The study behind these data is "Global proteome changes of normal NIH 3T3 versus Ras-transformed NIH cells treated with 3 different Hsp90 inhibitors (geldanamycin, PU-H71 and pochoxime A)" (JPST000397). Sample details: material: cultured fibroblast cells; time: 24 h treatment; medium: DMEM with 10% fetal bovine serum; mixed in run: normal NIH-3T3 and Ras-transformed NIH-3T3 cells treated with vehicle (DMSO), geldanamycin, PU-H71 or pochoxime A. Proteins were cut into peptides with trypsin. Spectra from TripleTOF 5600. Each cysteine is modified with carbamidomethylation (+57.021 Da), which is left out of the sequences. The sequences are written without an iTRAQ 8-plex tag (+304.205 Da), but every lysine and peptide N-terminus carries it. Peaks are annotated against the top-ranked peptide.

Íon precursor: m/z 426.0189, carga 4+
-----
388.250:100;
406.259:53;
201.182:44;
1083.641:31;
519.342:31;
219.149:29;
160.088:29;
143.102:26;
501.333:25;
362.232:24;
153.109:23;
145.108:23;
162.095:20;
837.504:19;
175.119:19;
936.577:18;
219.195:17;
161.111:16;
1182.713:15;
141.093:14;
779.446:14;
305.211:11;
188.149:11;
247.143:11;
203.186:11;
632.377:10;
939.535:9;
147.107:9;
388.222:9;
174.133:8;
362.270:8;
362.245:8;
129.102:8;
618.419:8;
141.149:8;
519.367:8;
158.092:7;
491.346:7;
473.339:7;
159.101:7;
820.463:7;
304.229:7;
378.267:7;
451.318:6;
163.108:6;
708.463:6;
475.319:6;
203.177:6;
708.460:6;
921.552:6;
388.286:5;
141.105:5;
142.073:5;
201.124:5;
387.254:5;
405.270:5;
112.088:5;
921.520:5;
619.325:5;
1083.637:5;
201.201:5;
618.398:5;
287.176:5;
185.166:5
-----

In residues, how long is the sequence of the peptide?
It contains 9 residues.

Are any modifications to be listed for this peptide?
No, there is none to report.

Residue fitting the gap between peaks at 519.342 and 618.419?
Spacing 99.077 -> valine (V), residue mass 99.068.

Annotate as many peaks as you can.
175.119 = y_1 | 708.463 = y_3 | 837.504 = y_4 | 936.577 = y_5 | 1083.641 = y_6 | 1182.713 = y_7 | 406.259 = b_1 | 519.342 = b_2 | 618.419 = b_3 | 158.092 = y_1-17 | 501.333 = b_2-18 | 378.267 = a_1 | 491.346 = a_2 | 112.088 = immonium R-17 | 305.211 = cleaved tag

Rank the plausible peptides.
TIVFVETKR
P(correct): 0.99